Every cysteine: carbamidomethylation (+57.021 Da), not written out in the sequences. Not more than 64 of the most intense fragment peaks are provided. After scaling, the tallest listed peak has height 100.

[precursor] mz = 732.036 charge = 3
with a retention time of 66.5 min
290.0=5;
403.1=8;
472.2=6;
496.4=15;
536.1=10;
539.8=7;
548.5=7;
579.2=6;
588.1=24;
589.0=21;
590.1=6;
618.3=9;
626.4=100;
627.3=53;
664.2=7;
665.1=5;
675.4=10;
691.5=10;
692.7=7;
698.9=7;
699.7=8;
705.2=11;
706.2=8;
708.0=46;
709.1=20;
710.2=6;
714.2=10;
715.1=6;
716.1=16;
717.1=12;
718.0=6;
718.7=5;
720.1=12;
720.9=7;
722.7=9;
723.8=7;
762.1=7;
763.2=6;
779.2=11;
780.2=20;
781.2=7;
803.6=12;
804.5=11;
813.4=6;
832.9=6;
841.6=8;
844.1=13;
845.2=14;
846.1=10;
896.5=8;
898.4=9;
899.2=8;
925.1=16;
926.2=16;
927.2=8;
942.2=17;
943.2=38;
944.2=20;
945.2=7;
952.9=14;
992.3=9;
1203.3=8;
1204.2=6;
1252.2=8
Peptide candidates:
1. QIGVN(deam)GPIYPYFQQGQLDR, probability 0.75
2. Q(deam)IGVNGPIYPYFQQGQLDR, probability 0.20
Peak assignments for the leading candidate: y2 at 290.0, y3 at 403.1, b9(2+) at 472.2, y5 at 588.1, y10(2+) at 626.4, y11(2+) at 708.0, y6 at 716.1, b8-H2O at 762.1, b8 at 780.2, b8 isotope at 781.2, b14(2+) or y13-H2O(2+) at 803.6, y14(2+) at 841.6, y7 at 844.1, b9 at 943.2, b9 isotope at 944.2, b17(2+) at 952.9, b11 at 1203.3, b11 isotope at 1204.2

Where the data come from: Protease: trypsin. Fragmented using CID. Expect fragment mass errors of up to 0.5 m/z.